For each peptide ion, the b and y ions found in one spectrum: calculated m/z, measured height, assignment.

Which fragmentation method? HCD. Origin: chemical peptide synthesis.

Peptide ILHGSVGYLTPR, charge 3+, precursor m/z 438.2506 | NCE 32
136.589 26 y2(2+)
175.119 534 y1
187.113 97 y3(2+)
227.175 362 b2
243.655 83 y4(2+)
254.648 13 b5(2+)
272.172 529 y2
325.187 63 y5(2+)
364.234 148 b3
373.219 999 y3
421.256 131 b4
475.259 16 y9(2+)
486.303 916 y4
508.288 112 b5
543.788 19 y10(2+)
607.356 74 b6
664.378 430 b7
706.388 159 y6
805.457 2 y7
827.441 273 b8
940.525 22 b9
949.510 4 y9

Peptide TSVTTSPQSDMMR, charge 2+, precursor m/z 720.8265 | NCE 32
175.119 603 y1
189.087 203 b2
288.155 127 b3
306.159 11 y2
389.203 69 b4
432.689 43 y7(2+)
437.200 86 y3
476.205 56 y8(2+)
552.227 28 y4
577.252 13 y10(2+)
639.259 77 y5
767.317 33 y6
864.370 999 y7
951.402 523 y8
1052.450 267 y9
1153.498 321 y10
1252.566 62 y11

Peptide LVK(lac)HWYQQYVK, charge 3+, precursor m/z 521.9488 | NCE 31
147.113 999 y1
213.160 267 b2
246.181 127 y2
368.711 49 b5(2+)
409.245 106 y3
413.276 138 b3
514.272 240 b7(2+)
537.303 132 y4
550.335 65 b4
576.285 363 y8(2+)
578.301 159 b8(2+)
665.362 251 y5
676.343 430 y9(2+)
725.878 182 y10(2+)
736.414 73 b5
828.425 235 y6
899.477 20 b6
1014.504 255 y7
1027.536 21 b7
1151.563 199 y8
1155.595 63 b8

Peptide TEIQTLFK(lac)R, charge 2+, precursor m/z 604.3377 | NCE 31
175.119 215 y1
231.098 999 b2
318.197 9 y4(2+)
344.182 120 b3
432.751 14 y6(2+)
522.303 278 y3
573.288 30 b5
635.388 246 y4
736.435 705 y5
833.440 279 b7
864.494 606 y6
977.578 376 y7
1106.620 13 y8

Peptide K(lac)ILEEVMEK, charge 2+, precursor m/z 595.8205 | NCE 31
147.113 257 y1
276.155 129 y2
314.207 358 b2
343.192 10 b5(2+)
407.196 235 y3
427.292 69 b3
439.220 20 y7(2+)
506.264 91 y4
556.334 32 b4
635.307 169 y5
685.377 35 b5
764.349 251 y6
784.445 20 b6
877.434 999 y7
915.486 13 b7
990.518 151 y8

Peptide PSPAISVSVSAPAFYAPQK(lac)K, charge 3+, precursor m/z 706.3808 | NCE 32
147.113 235 y1
185.092 169 b2
282.145 23 b3
286.674 17 y4(2+)
347.229 251 y2
353.182 259 b4
403.724 17 y6(2+)
466.266 246 b5
475.287 36 y3
553.298 81 b6
561.303 136 y9(2+)
572.340 999 y4
640.338 6 y11(2+)
643.377 476 y5
652.366 135 b7
733.388 78 y13(2+)
739.398 82 b8
806.441 347 y6
838.467 18 b9
925.499 8 b10
953.509 249 y7
996.536 46 b11
1010.541 5 y19(2+)
1024.546 116 y8
1121.599 617 y9
1164.626 36 b13
1279.668 72 y11

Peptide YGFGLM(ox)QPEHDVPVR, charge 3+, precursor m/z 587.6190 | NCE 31
175.119 570 y1
186.124 197 y3(2+)
221.092 635 b2
361.701 96 y6(2+)
368.160 32 b3
371.240 445 y3
470.309 364 y4
474.749 255 y8(2+)
538.778 79 y9(2+)
585.336 116 y5
612.296 444 y10(2+)
668.838 122 y11(2+)
685.301 20 b6
697.348 771 y12(2+)
722.394 147 y6
770.882 112 y13(2+)
799.393 400 y14(2+)
851.437 49 y7
948.490 999 y8
1076.548 87 y9
1223.584 38 y10
1393.689 17 y12

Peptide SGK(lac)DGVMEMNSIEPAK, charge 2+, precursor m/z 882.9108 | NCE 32
145.061 58 b2
147.113 243 y1
218.150 105 y2
315.203 999 y3
345.177 814 b3
444.245 451 y4
460.204 287 b4
504.212 13 b9(2+)
517.225 149 b5
557.329 127 y5
616.294 175 b6
644.361 102 y6
653.312 3 y12(2+)
661.292 13 b12(2+)
747.334 65 b7
758.404 194 y7
774.339 10 b14(2+)
876.377 25 b8
889.445 236 y8
1007.417 22 b9
1018.487 371 y9
1121.460 8 b10
1149.528 743 y10
1208.492 24 b11
1248.596 113 y11
1305.618 365 y12
1420.645 351 y13
1450.619 9 b13

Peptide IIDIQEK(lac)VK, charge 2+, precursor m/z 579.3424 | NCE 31
147.113 999 y1
227.175 422 b2
246.181 94 y2
288.174 10 y4(2+)
342.202 362 b3
352.203 16 y5(2+)
408.745 18 y6(2+)
446.297 226 y3
455.286 16 b4
575.340 93 y4
703.398 234 y5
712.388 26 b6
816.483 205 y6
912.504 13 b7
931.509 999 y7
1044.594 205 y8

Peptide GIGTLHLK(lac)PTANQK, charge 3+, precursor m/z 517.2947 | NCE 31
147.113 222 y1
171.113 494 b2
195.111 19 y3(2+)
228.134 55 b3
275.171 68 y2
290.166 4 b6(2+)
329.182 15 b4
329.680 62 y6(2+)
389.214 142 y3
442.266 15 b5
446.766 4 b8(2+)
460.251 85 y4
486.280 10 y8(2+)
554.809 340 y9(2+)
561.299 84 y5
579.325 2 b6
611.351 50 y10(2+)
658.352 752 y6
661.875 91 y11(2+)
690.386 999 y12(2+)
692.409 11 b7
858.468 184 y7
892.525 28 b8
971.552 188 y8
1108.611 60 y9
1275.706 4 b12

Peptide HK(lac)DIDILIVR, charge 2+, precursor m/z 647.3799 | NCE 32
175.119 412 y1
274.187 16 y2
338.182 746 b2
387.271 35 y3
453.209 227 b3
454.248 111 b7(2+)
500.355 49 y4
566.293 42 b4
578.850 56 y9(2+)
613.440 385 y5
681.320 174 b5
728.466 90 y6
794.404 98 b6
841.551 261 y7
956.578 999 y8
1119.641 17 b9
1156.694 599 y9

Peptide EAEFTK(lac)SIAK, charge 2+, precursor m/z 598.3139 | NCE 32
147.113 679 y1
201.087 332 b2
218.150 370 y2
309.695 10 y5(2+)
330.130 72 b3
331.234 143 y3
360.219 56 y6(2+)
418.266 500 y4
433.201 2 b7(2+)
433.753 94 y7(2+)
578.246 11 b5
618.382 466 y5
719.430 999 y6
866.498 490 y7
995.541 286 y8
1066.578 60 y9

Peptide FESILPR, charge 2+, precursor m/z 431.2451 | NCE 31
175.119 59 y1
249.674 2 y4(2+)
272.172 152 y2
277.118 240 b2
293.190 2 y5(2+)
364.150 47 b3
385.256 175 y3
477.234 2 b4
498.340 138 y4
585.372 999 y5
714.414 240 y6

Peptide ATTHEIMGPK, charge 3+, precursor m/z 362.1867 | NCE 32
147.113 188 y1
173.092 168 b2
206.103 31 b4(2+)
216.617 24 y4(2+)
244.166 223 y2
301.187 328 y3
406.210 999 y7(2+)
432.228 281 y4
456.734 653 y8(2+)
507.258 428 y9(2+)
540.241 98 b5
545.312 138 y5
653.325 49 b6
674.354 548 y6
784.366 8 b7
811.413 178 y7
912.461 12 y8